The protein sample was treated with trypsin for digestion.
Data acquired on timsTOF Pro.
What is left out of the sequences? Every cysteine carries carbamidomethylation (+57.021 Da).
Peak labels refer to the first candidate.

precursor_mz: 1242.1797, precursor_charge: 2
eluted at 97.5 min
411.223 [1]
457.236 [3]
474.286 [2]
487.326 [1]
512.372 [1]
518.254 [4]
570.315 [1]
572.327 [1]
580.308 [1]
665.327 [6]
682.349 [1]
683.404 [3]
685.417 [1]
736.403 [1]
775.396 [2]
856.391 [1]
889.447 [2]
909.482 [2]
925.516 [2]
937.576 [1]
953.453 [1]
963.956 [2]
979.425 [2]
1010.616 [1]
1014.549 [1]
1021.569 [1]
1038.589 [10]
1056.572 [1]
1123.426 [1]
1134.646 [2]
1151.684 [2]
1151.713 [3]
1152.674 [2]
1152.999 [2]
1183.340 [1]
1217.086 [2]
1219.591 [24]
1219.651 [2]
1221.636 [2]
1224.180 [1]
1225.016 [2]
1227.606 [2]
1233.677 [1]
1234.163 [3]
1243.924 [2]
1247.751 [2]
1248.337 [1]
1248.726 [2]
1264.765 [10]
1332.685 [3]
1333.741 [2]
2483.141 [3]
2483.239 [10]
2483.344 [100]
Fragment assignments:
y4: 518.254
y5: 665.327
y10: 1219.591
y11: 1332.685
y19²⁺: 1134.646
b5: 457.236
b6: 570.315
b7: 683.404
b9: 925.516
b10: 1038.589
b11: 1151.684
b12: 1264.765
b10-NH3: 1021.569
b12-NH3: 1247.751
precursor-NH3²⁺: 1233.677
precursor: 2483.344
Ranked matches:
#1 AGSLQILNQLLLPQETVFDEVR 0.90
Modified residues: none
Monoisotopic mass: 2482.3431 Da
Intensity explained: 71%
Observed mass: 2482.345 Da
Order taken from the database: A1-S3, L4-Q5, N8-Q9, P13-V17, D19-R22